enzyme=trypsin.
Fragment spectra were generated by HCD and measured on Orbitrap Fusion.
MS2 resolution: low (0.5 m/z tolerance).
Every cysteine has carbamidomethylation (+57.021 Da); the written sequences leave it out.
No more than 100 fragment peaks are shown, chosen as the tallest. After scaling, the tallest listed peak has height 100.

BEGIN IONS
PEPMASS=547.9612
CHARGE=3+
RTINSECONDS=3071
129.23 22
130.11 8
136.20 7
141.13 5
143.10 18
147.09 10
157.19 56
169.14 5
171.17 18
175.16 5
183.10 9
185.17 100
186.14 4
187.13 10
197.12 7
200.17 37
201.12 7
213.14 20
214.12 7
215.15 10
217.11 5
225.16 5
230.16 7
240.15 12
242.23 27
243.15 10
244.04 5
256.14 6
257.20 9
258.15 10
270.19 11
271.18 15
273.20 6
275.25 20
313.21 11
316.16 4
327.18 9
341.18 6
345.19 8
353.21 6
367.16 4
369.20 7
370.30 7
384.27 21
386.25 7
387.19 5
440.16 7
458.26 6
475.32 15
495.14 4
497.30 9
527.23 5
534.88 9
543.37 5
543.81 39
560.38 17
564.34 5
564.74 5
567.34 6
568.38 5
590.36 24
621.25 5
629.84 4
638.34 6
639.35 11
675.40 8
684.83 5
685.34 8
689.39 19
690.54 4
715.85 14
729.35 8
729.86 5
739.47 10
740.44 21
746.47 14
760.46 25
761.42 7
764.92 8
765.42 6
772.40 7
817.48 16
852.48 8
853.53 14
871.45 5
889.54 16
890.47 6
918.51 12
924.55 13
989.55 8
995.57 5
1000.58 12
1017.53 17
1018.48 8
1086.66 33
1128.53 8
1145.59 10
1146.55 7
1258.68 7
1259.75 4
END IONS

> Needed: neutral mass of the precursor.
It is 1640.862 Da, since (m/z − 1.00728) × 3 gives that value.

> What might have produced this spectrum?
LAAQIQQEAVDAEKK (99%)

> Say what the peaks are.
147.09	y1
157.19	a2
185.17	b2
256.14	b3
257.20	y2-H2O
275.25	y2
345.19	y6++
384.27	b4
386.25	y3-H2O
458.26	y4-NH3
475.32	y4
497.30	b5
590.36	y5
629.84	y11++
675.40	b13-H2O++
689.39	y6
690.54	y6 isotope
729.35	y13++
739.47	b14-H2O++
760.46	y7
761.42	y7 isotope
764.92	y14++
871.45	y8-H2O
889.54	y8
890.47	y8 isotope
1000.58	y9-NH3
1017.53	y9
1018.48	y9 isotope
1145.59	y10
1146.55	y10 isotope
1258.68	y11
1259.75	y11 isotope

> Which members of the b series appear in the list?
b2, b3, b4 and b5.

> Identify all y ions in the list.
y1, y2, y4, y5, y6, y7, y8, y9, y10, y11, y13 and y14.

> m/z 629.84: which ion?
The peak at m/z 629.84 comes from y11++, that is, the last 11 residues (IQQEAVDAEKK), charge 2+.

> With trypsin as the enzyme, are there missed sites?
Missed after K14; count 1.